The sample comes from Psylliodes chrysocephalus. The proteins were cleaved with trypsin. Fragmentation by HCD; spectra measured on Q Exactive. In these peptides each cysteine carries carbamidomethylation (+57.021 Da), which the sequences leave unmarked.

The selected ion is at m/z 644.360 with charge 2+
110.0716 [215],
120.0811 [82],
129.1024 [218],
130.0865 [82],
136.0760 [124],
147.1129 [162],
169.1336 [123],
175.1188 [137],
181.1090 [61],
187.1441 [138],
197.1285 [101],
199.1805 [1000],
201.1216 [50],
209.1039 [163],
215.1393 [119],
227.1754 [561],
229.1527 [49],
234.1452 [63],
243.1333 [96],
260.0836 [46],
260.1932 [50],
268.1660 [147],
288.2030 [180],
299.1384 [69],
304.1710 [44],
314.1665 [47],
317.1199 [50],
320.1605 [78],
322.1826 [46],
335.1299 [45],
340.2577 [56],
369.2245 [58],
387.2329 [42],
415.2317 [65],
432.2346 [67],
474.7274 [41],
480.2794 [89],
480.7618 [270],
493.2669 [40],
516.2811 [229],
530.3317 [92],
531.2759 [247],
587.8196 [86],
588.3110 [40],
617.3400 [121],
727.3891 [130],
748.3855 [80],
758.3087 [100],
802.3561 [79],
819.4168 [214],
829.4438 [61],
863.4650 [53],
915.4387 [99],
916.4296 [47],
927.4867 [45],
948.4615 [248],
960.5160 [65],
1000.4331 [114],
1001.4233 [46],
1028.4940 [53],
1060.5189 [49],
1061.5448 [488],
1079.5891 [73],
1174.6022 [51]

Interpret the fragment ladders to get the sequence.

The precursor ion at m/z 644.360 carries charge 2+, so its neutral mass is 1286.705 Da.

The y ladder begins at 19.018 (water plus a proton) and is read from the C-terminus:
y1 147.1129: +128.0951 = K
y2 260.1932: +113.0803 = L/I
y4 480.2794: +220.0862 = a gap that may be G + Y (this step gives no order)
y5 617.3400: +137.0606 = H
y6 748.3855: +131.0455 = M
y7 819.4168: +71.0313 = A
y8 948.4615: +129.0447 = E
y9 1061.5448: +113.0833 = L/I
Going from the last y ion to the whole peptide (MH+): 226.17 = possibly L/I + L/I

b ladder, read from the N-terminal end, beginning with a proton (1.007):
b2 227.1754: +226.1681 = possibly L/I + L/I
b3 340.2577: +113.0823 = L/I

Combined: (226.1681 Da)LEAMH(220.0862 Da)LK. These steps give only the mass of each gap. Read L as L or I.

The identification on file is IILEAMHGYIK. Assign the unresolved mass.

II weighs 226.168, for the gap of 226.1681.
GY weighs 220.085, for the gap of 220.0862.
The peptide's calculated mass is 1286.706 Da.

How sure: 0.99
Matched peaks: 147.1129 -> y1; 260.1932 -> y2; 480.2794 -> y4; 617.3400 -> y5; 748.3855 -> y6; 819.4168 -> y7; 948.4615 -> y8; 1061.5448 -> y9; 531.2759 -> y9++; 587.8196 -> y10++; 227.1754 -> b2; 340.2577 -> b3; 129.1024 -> y1-H2O; 130.0865 -> y1-NH3; 199.1805 -> a2; 215.1393 -> int LE-CO; 243.1333 -> int LE; 110.0716 -> immonium H; 136.0760 -> immonium Y